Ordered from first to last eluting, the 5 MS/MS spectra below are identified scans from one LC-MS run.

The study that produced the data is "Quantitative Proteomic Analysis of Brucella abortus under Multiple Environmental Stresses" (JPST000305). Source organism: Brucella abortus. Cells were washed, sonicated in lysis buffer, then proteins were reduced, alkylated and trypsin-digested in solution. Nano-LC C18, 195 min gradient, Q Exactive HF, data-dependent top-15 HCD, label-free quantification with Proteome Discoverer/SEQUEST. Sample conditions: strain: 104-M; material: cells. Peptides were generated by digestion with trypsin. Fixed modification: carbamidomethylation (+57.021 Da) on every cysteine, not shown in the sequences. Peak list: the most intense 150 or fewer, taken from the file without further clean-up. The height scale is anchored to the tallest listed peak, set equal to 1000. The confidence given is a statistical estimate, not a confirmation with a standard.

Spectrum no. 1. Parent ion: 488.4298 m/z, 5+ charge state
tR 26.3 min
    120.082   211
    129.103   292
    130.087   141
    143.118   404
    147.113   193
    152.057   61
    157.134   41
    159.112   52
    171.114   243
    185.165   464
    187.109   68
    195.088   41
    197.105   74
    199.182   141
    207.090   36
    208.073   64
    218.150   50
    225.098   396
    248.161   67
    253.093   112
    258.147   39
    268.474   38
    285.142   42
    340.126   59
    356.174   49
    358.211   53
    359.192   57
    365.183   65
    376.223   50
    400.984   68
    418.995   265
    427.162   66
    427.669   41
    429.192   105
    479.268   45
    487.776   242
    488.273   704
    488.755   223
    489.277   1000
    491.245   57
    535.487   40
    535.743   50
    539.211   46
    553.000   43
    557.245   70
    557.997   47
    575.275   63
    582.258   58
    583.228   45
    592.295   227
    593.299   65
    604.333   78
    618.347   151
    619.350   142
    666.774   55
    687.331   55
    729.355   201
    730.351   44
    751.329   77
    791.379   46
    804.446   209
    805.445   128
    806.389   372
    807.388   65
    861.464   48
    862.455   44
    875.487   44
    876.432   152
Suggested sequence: LVSHDFNHDSHSSVFHTDQTK, fairly high
Bonds covered: 9 of 20
Residues the ladder does not order: L1-D9, S10-H11, S12-V14
Peaks accounted for: 147.113 = y(1) | 248.161 = y(2) | 376.223 = y(3) | 491.245 = y(4) | 592.295 = y(5) | 729.355 = y(6) | 365.183 = y(6)^2 | 876.432 = y(7) | 575.275 = y(10)^2 | 687.331 = y(12)^2 | 129.103 = y(1)-18 | 130.087 = y(1)-17 | 358.211 = y(3)-18 | 359.192 = y(3)-17 | 356.174 = y(6)-18^2 | 185.165 = a(2) | 340.126 = SHD internal | 427.162 = DSHS internal | 120.082 = Imm-F | 593.299 = y(5) M+1

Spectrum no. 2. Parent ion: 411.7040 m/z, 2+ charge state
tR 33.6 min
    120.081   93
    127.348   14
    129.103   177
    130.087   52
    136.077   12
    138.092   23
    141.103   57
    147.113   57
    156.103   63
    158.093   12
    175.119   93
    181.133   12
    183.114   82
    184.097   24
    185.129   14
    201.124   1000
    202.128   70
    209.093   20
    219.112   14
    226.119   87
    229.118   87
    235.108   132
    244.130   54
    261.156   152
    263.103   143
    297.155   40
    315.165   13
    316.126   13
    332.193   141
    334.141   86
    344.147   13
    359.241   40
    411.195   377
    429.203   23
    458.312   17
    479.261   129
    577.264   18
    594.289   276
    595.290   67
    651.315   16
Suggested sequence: DLDFANK, high
Bonds covered: 5 of 6
Residues the ladder does not order: D1-L2
Peaks accounted for: 147.113 = y(1) | 261.156 = y(2) | 332.193 = y(3) | 479.261 = y(4) | 594.289 = y(5) | 229.118 = b(2) | 344.147 = b(3) | 129.103 = y(1)-18 | 130.087 = y(1)-17 | 244.130 = y(2)-17 | 315.165 = y(3)-17 | 577.264 = y(5)-17 | 201.124 = a(2) | 219.112 = FA internal | 235.108 = DF-28 internal | 263.103 = DF internal | 334.141 = DFA internal | 120.081 = Imm-F | 202.128 = a(2) M+1 | 595.290 = y(5) M+1

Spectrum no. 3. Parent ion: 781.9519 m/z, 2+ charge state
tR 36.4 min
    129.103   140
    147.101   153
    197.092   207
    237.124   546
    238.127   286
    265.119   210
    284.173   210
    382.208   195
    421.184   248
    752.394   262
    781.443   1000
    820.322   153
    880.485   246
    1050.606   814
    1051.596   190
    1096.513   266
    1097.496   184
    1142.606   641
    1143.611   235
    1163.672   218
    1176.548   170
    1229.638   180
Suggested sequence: IANTLGIKPEELHK, fairly high
Bonds covered: 5 of 13
Residues the ladder does not order: I1-T4, G6-I7, P9-L12, H13-K14
Peaks accounted for: 284.173 = y(2) | 752.394 = y(6) | 880.485 = y(7) | 1050.606 = y(9) | 1163.672 = y(10) | 129.103 = y(1)-18 | 382.208 = b(4)-18

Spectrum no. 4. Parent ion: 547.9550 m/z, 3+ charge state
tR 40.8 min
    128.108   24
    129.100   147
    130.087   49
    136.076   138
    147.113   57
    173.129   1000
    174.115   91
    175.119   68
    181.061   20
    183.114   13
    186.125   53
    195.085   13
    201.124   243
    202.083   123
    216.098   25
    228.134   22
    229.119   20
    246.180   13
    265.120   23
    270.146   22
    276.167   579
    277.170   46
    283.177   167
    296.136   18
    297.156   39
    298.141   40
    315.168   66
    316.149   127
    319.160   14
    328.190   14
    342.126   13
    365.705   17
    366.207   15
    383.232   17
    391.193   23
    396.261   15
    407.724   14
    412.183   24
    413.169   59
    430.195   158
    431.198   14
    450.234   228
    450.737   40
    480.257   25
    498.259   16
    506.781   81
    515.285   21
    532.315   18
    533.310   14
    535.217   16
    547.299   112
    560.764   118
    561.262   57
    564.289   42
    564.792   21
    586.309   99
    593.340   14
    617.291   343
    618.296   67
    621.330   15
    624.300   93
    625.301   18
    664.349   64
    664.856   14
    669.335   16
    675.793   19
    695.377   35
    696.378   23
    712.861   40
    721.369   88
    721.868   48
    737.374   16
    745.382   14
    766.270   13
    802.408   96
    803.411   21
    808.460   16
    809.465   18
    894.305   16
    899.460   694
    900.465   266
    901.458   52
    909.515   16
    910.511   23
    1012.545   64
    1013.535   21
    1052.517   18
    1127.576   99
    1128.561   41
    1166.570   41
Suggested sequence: SLNSLDLPGKPEDTR, high
Bonds covered: 10 of 14
Residues the ladder does not order: S1-L2, S4-L5, P11-E12, T14-R15
Peaks accounted for: 276.167 = y(2) | 391.193 = y(3) | 617.291 = y(5) | 745.382 = y(6) | 802.408 = y(7) | 899.460 = y(8) | 450.234 = y(8)^2 | 1012.545 = y(9) | 506.781 = y(9)^2 | 1127.576 = y(10) | 564.289 = y(10)^2 | 664.349 = y(12)^2 | 721.369 = y(13)^2 | 201.124 = b(2) | 315.168 = b(3) | 515.285 = b(5) | 712.861 = y(13)-17^2 | 183.114 = b(2)-18 | 297.156 = b(3)-18 | 298.141 = b(3)-17 | 498.259 = b(5)-17 | 173.129 = a(2) | 186.125 = GK internal | 202.083 = NS internal | 228.134 = LN internal | 229.119 = LD internal | 283.177 = PGK internal | 316.149 = SLD internal | 396.261 = LPGK internal | 430.195 = NSLD internal | 624.300 = PGKPED internal | 277.170 = y(2) M+1 | 431.198 = NSLD internal M+1 | 450.737 = y(8)^2 M+1 | 564.792 = y(10)^2 M+1 | 618.296 = y(5) M+1 | 625.301 = PGKPED internal M+1 | 664.856 = y(12)^2 M+1 | 721.868 = y(13)^2 M+1 | 803.411 = y(7) M+1 | 900.465 = y(8) M+1
Apparently also in the isolation window: TGHAILHTLYGQSLK (3+, m/z 546.97): 147.113 = y(1) | 296.136 = b(3) | 480.257 = b(5) | 532.315 = y(5) | 593.340 = b(6) | 695.377 = y(6) | 808.460 = y(7)

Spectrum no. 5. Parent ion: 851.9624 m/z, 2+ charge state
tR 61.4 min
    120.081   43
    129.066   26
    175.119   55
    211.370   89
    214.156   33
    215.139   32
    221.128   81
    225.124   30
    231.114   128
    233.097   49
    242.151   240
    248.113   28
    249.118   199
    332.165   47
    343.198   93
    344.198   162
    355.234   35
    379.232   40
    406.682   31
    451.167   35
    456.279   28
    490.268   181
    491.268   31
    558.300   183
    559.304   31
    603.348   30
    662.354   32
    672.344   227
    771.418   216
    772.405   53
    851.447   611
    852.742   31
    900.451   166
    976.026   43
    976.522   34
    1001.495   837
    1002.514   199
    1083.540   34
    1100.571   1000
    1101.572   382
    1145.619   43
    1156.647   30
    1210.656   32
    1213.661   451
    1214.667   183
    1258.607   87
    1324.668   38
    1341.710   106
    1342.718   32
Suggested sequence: FTLQIVTEVNPTANR, high
Bonds covered: 9 of 14
Residues the ladder does not order: F1-L3, P11-N14
Peaks accounted for: 175.119 = y(1) | 558.300 = y(5) | 672.344 = y(6) | 771.418 = y(7) | 900.451 = y(8) | 1001.495 = y(9) | 1100.571 = y(10) | 1213.661 = y(11) | 1341.710 = y(12) | 490.268 = b(4) | 603.348 = b(5) | 1145.619 = b(10) | 1083.540 = y(10)-17 | 1324.668 = y(12)-17 | 662.354 = y(12)-18^2 | 231.114 = b(2)-18 | 344.198 = b(3)-18 | 221.128 = a(2) | 214.156 = LQ-28 internal | 215.139 = TL internal | 242.151 = LQ internal | 343.198 = TLQ internal | 355.234 = LQI internal | 456.279 = TLQI internal | 120.081 = Imm-F | 491.268 = b(4) M+1 | 559.304 = y(5) M+1 | 1101.572 = y(10) M+1 | 1214.667 = y(11) M+1 | 1342.718 = y(12) M+1